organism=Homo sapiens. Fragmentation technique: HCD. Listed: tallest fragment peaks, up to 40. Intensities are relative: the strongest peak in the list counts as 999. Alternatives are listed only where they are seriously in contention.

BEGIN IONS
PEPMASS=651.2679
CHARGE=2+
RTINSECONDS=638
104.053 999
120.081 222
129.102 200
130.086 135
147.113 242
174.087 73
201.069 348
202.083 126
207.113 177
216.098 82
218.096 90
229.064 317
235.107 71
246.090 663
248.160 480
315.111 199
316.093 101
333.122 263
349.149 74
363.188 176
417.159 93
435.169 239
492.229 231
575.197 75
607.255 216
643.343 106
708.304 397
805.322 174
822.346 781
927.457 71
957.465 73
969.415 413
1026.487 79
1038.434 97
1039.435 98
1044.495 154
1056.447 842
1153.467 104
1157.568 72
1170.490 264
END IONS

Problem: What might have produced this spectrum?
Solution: MNSFNTDEDTK
ID confidence: 0.99

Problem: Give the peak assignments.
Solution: {"imm(M)": 104.053, "imm(F)": 120.081, "y1-H2O": 129.102, "y1-NH3": 130.086, "y1": 147.113, "int(NS-CO)": 174.087, "int(NS)": 202.083, "int(SF-CO)": 207.113, "int(NT)": 216.098, "a2": 218.096, "b2-NH3": 229.064, "int(SF)": 235.107, "b2": 246.090, "y2": 248.160, "b3-H2O": 315.111, "b3-NH3": 316.093, "b3": 333.122, "int(NSF)": 349.149, "y3": 363.188, "y4": 492.229, "y5": 607.255, "y6": 708.304, "y7-NH3": 805.322, "y7": 822.346, "y8": 969.415, "y9-H2O": 1038.434, "y9-H2O isotope": 1039.435, "y9": 1056.447, "y10-NH3": 1153.467, "y10": 1170.490}

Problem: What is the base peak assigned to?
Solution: Ion imm(M) is the peak at m/z 104.053: the immonium ion of methionine.

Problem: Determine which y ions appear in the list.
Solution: y1, y2, y3, y4, y5, y6, y7, y8, y9 and y10.